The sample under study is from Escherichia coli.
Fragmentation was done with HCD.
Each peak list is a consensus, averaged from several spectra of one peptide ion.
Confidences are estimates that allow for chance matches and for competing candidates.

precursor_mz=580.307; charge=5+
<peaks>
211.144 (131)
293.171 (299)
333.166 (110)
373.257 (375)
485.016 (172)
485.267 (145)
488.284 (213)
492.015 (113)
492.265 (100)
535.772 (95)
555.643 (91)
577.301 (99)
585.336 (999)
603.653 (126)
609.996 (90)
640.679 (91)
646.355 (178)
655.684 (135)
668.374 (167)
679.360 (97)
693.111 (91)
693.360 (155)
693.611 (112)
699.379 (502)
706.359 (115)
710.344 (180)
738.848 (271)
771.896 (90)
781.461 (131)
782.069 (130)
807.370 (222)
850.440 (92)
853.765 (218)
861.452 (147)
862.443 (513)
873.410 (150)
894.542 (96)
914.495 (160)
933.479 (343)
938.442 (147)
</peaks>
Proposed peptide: KPISQGGLLKYVHGGEYHAYNPDVVR (prob. 0.99)
Calculated mass: 2896.4984 Da | Explained intensity: 74% | Bond coverage: 17 of 25 | Protein match: Glutamate synthase [NADPH] large chain (gltB, P09831) | Protein positions: 776-801 | Protein's organism: Escherichia coli | Residues whose order the peaks leave open: K1-I3, S4-Q5, Y11-V12, G15-E16, V24-R26
Fragment assignments: 211.144 is PI internal | 293.171 is y5²⁺ | 373.257 is y3 | 488.284 is y4 | 535.772 is y9²⁺ | 555.643 is b16³⁺ | 585.336 is y5 | 609.996 is b17³⁺ | 655.684 is b18³⁺ | 668.374 is b7 | 679.360 is b19³⁺ | 699.379 is y6 | 706.359 is y18³⁺ | 710.344 is y12²⁺ | 738.848 is y13²⁺ | 781.461 is b8 | 782.069 is y21³⁺ | 807.370 is y14²⁺ | 853.765 is y23³⁺ | 862.443 is y7 | 894.542 is b9 | 914.495 is b17²⁺ | 933.479 is y8 | 938.442 is y16²⁺